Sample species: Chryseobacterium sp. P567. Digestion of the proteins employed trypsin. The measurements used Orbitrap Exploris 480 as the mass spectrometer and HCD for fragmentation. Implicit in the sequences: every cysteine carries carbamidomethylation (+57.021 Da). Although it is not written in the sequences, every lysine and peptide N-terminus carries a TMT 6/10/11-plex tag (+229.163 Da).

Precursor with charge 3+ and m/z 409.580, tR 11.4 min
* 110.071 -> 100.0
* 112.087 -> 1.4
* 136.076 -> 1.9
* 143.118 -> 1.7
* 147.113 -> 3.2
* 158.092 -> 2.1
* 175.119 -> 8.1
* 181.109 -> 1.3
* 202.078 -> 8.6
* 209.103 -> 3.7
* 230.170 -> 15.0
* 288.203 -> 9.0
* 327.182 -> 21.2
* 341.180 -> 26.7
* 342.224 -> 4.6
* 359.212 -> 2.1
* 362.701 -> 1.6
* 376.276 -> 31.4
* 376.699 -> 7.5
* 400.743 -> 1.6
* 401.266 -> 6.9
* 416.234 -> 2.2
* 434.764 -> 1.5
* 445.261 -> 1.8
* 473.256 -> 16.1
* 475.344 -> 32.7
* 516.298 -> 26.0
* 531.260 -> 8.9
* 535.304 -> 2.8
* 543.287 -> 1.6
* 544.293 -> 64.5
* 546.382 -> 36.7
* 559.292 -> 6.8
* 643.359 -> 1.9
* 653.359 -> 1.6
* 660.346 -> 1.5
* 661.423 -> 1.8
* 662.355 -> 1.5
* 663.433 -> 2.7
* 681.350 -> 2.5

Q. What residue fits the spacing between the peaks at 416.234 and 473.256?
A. Spacing 57.022 -> glycine (G), residue mass 57.021.

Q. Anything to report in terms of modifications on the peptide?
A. None to report.

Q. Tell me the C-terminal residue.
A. Lysine (K).

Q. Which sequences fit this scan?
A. EGGAHAVK, probability 0.99

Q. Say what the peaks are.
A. y1 at 376.276; y2 at 475.344; y3 at 546.382; y4(2+) at 342.224; y7(2+) at 434.764; b1 at 359.212; b2 at 416.234; b3 at 473.256; b4 at 544.293; b5 at 681.350; b5(2+) at 341.180; b6(2+) at 376.699; a3 at 445.261; a4 at 516.298; a5 at 653.359; int(AH-CO) at 181.109; int(AH) at 209.103; Imm-H at 110.071; tag ion at 230.170

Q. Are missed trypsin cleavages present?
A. No.

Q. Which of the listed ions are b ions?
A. b1, b2, b3, b4, b5 and b6.

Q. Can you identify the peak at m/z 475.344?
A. At m/z 475.344 the ion is y2, which denotes the last 2 residues (VK), charge 1+.

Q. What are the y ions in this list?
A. y1, y2, y3, y4 and y7.